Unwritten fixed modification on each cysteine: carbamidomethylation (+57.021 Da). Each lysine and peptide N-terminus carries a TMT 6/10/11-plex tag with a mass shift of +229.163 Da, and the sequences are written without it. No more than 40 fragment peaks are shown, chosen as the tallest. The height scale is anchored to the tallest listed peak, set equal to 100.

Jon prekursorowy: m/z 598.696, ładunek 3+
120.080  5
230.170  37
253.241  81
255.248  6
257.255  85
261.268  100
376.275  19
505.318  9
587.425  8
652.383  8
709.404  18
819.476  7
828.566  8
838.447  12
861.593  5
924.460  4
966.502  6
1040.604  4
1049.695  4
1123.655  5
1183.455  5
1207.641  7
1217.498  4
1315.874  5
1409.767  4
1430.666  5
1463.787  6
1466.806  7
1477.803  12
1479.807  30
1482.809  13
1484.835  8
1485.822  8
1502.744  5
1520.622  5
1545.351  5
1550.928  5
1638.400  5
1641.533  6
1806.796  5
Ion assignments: 376.275 -> y(1)+ +K | 505.318 -> y(2)+ +E | 652.383 -> y(3)+ +F | 709.404 -> y(4)+ +G | 838.447 -> y(5)+ +E | 966.502 -> y(6)+ +Q | 1207.641 -> y(8)+ +LQ | 587.425 -> b(1)+ +K | 828.566 -> b(3)+ +LQ | 120.080 -> immonium F | 230.170 -> cleaved tag
Plausible peptides:
1. KLQQEGFEK (prob. 0.99)
Molecular formula: C73[13C]12H139N16[15N]3O22; Calculated monoisotopic mass: 1793.0656 Da; Bonds covered: 7 of 8; Protein match: Glucosidase 2 subunit beta (MGAL_10B008376, A0A8B6BHJ8); Position in protein: 141-149; Precursor neutral mass: 1793.066 Da; Residues whose order the peaks leave open: L2-Q3

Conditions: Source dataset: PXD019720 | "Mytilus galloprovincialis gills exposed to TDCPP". Biological source: Mytilus galloprovincialis. Recorded for this sample: run type: fraction series; material: gills; mixed conditions: control, solvent control (acetone) and TDCPP 10 µg/L at 7 and 28 days; extract: high pH reversed-phase peptide fraction; fraction: fraction 6. The protease here was trypsin. Instrument of acquisition: LTQ Orbitrap Elite.